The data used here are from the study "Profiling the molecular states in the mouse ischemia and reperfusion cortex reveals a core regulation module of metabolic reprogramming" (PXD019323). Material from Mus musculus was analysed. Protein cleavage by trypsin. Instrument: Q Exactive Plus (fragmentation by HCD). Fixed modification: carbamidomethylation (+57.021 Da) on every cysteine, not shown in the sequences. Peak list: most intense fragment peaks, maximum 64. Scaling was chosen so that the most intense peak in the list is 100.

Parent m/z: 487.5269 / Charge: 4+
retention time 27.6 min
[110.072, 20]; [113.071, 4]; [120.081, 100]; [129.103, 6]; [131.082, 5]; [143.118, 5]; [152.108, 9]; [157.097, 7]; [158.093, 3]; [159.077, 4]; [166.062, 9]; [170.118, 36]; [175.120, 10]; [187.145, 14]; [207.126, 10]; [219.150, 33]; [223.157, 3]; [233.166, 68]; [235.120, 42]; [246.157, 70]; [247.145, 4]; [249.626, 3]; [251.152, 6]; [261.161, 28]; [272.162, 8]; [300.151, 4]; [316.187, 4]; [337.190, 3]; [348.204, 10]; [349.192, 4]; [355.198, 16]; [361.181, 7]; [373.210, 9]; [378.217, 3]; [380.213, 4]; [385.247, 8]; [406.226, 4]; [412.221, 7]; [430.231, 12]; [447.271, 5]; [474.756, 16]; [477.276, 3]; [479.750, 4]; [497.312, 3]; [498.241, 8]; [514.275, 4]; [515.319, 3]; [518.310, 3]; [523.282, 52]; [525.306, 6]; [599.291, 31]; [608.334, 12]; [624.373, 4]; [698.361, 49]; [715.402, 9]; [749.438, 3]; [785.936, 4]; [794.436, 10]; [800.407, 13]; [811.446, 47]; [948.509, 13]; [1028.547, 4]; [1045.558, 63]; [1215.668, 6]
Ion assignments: 175.120 y1 +R, 246.157 y2 +A, 361.181 y3 +D, 498.241 y4 +H, 249.626 y4(2+), 599.291 y5 +T, 300.151 y5(2+), 698.361 y6 +V, 811.446 y7 +L, 406.226 y7(2+), 948.509 y8 +H, 474.756 y8(2+), 1045.558 y9 +P, 523.282 y9(2+), 349.192 y9(3+), 1215.668 y11 +GI, 608.334 y11(2+), 715.402 y12(2+) +K(+86.04), 794.436 y14(2+) +GT, 261.161 b2 +IF, 158.093 y1-NH3, 514.275 y9-H2O(2+), 233.166 a2, 129.103 internal-VG-CO, 131.082 internal-GT-CO, 157.097 internal-VG, 159.077 internal-GT, 207.126 internal-PH-CO, 219.150 internal-FV-CO, 223.157 internal-HL-CO, 235.120 internal-PH, 247.145 internal-FV, 251.152 internal-HL, 272.162 internal-K(+86.04)G, 316.187 internal-TK(+86.04), 348.204 internal-IPH, 355.198 internal-GTK(+86.04)-H2O, 373.210 internal-GTK(+86.04), 385.247 internal-K(+86.04)GI, 430.231 internal-GTK(+86.04)G, 447.271 internal-PHLV, 110.072 imm(H), 120.081 imm(F)
Interpretation: IFVGTK(+86.04)GIPHLVTHDAR, fairly high, 90%
PTMs: hydroxyisobutyrylation on K6 | Formula: C89H143N25O24 | Cleavages seen: 13 of 16 | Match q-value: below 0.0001 | Source protein: Small ribosomal subunit protein eS4 (Rps4x, P62702) | Residues: 129-145 | Organism: Mus musculus | Measured neutral mass: 1946.078 Da | Order not fixed by the main ion series: I1-F2, G4-T5, G7-I8